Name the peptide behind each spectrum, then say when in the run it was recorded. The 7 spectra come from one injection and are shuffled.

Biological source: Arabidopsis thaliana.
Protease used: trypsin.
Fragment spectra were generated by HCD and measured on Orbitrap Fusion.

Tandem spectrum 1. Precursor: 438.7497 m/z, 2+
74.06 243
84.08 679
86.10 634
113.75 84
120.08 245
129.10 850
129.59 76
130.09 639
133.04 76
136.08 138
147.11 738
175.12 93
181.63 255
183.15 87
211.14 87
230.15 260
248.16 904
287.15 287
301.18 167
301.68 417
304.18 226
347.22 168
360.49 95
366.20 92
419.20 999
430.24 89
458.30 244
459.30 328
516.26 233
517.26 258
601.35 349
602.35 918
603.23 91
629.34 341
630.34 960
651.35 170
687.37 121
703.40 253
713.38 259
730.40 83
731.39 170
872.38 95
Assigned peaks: 147.11 y1, 248.16 y2, 458.30 y4, 304.18 b2, 419.20 b3, 516.26 b4, 629.34 b5, 730.40 b6, 129.10 y1-H2O, 130.09 y1-NH3, 230.15 y2-H2O, 287.15 b2-NH3, 601.35 a5, 430.24 precursor-NH3²⁺, 183.15 int PI-CO, 211.14 int PI, 74.06 imm(T), 84.08 imm(K-NH3), 86.10 imm(L/I), 120.08 imm(F)
First choice: FRDPITK, 95%
tR = 25.8 min

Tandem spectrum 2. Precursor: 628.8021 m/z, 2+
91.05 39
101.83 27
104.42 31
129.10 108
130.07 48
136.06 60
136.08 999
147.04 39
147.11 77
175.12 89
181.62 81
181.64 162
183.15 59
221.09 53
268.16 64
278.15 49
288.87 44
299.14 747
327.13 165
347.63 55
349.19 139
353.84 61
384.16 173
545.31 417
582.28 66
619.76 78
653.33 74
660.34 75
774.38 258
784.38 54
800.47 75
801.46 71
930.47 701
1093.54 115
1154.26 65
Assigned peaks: 147.11 y1, 278.15 y2, 349.19 y3, 545.31 y5, 660.34 y6, 774.38 y7, 930.47 y9, 1093.54 y10, 327.13 b2, 384.16 b3, 129.10 y1-H2O, 299.14 a2, 221.09 int YG, 268.16 int PVA, 136.08 imm(Y)
First choice: YYGVNDPVAMK, 99%
tR = 60.2 min

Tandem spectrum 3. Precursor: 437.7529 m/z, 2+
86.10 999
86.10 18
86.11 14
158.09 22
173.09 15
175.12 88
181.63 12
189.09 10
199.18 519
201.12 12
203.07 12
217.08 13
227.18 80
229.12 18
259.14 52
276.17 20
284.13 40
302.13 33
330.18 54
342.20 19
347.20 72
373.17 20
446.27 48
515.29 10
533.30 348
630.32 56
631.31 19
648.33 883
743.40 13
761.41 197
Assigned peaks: 175.12 y1, 276.17 y2, 347.20 y3, 446.27 y4, 533.30 y5, 648.33 y6, 761.41 y7, 227.18 b2, 342.20 b3, 158.09 y1-NH3, 259.14 y2-NH3, 330.18 y3-NH3, 515.29 y5-H2O, 630.32 y6-H2O, 631.31 y6-NH3, 743.40 y7-H2O, 199.18 a2, 173.09 int AT, 201.12 int ID-CO, 203.07 int DS, 229.12 int ID, 284.13 int DSV-H2O, 302.13 int DSV, 373.17 int DSVA, 86.10 imm(L/I)
First choice: IIDSVATR, 99%
tR = 27.9 min

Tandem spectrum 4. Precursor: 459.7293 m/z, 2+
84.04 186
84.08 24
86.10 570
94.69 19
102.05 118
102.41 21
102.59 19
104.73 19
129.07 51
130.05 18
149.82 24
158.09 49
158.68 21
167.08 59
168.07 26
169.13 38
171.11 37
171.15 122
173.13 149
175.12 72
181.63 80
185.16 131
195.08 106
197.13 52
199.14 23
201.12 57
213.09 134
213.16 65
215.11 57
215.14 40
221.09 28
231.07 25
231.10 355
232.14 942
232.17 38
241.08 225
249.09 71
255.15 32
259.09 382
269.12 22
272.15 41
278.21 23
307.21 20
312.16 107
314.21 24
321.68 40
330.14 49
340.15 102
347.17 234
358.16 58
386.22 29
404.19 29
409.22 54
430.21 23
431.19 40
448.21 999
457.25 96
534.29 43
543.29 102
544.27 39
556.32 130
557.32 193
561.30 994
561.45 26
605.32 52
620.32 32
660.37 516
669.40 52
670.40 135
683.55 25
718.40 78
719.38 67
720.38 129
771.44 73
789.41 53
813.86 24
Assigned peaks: 175.12 y1, 232.14 y2, 347.17 y3, 448.21 y4, 561.30 y5, 660.37 y6, 789.41 y7, 259.09 b2, 358.16 b3, 158.09 y1-NH3, 215.11 y2-NH3, 330.14 y3-NH3, 430.21 y4-H2O, 431.19 y4-NH3, 543.29 y5-H2O, 544.27 y5-NH3, 272.15 y5-H2O²⁺, 321.68 y6-H2O²⁺, 241.08 b2-H2O, 340.15 b3-H2O, 102.05 a1, 231.10 a2, 185.16 int VL-CO, 197.13 int LT-H2O, 213.16 int VL, 215.14 int LT, 314.21 int VLT, 84.04 imm(E-H2O), 86.10 imm(L/I)
First choice: EEVLTDGR, 99%
tR = 22.6 min

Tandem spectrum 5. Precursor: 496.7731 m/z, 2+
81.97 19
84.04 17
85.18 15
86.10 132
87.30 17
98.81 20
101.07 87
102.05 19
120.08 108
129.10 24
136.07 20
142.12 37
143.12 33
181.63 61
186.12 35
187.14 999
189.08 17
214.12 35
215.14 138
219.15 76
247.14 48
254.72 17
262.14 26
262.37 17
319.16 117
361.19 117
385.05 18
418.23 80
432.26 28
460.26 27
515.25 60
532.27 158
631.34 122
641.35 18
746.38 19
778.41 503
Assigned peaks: 262.14 y2, 319.16 y3, 418.23 y4, 532.27 y5, 631.34 y6, 778.41 y7, 215.14 b2, 129.10 y1-H2O, 515.25 y5-NH3, 187.14 a2, 186.12 int VN-CO, 214.12 int VN, 219.15 int FV-CO, 247.14 int FV, 361.19 int FVN, 460.26 int FVNV, 86.10 imm(L/I), 120.08 imm(F)
First choice: TIFVNVGDK, 99%
tR = 53.1 min

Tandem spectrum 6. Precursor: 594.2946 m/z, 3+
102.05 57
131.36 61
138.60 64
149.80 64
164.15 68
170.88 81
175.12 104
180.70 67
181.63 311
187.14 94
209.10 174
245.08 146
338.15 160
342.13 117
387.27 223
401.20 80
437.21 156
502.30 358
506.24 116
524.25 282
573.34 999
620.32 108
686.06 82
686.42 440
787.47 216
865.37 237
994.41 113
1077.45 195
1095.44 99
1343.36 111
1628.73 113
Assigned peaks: 175.12 y1, 387.27 y3, 502.30 y4, 573.34 y5, 686.42 y6, 787.47 y7, 209.10 b2, 338.15 b3, 437.21 b4, 524.25 b5, 865.37 b8, 994.41 b9, 620.32 y11-H2O²⁺, 506.24 b5-H2O, 1077.45 b10-H2O, 245.08 int ED, 342.13 int PED, 401.20 int TIAD, 102.05 imm(E)
First choice: AHEVSPEDETIADVLR, 99%
tR = 77.3 min

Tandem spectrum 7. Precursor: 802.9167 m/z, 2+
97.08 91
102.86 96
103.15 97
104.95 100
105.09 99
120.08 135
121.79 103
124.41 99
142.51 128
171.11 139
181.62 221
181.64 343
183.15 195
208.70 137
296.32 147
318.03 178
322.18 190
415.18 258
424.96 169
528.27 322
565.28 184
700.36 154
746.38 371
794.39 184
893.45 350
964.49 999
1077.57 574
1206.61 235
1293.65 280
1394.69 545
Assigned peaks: 565.28 y4, 893.45 y7, 964.49 y8, 1077.57 y9, 1206.61 y10, 1293.65 y11, 1394.69 y12, 746.38 y13²⁺, 528.27 b5, 183.15 a2, 794.39 precursor-NH3²⁺, 415.18 int PTSE, 120.08 imm(F)
First choice: LPTSEIANTINEFR, 99%
tR = 98.6 min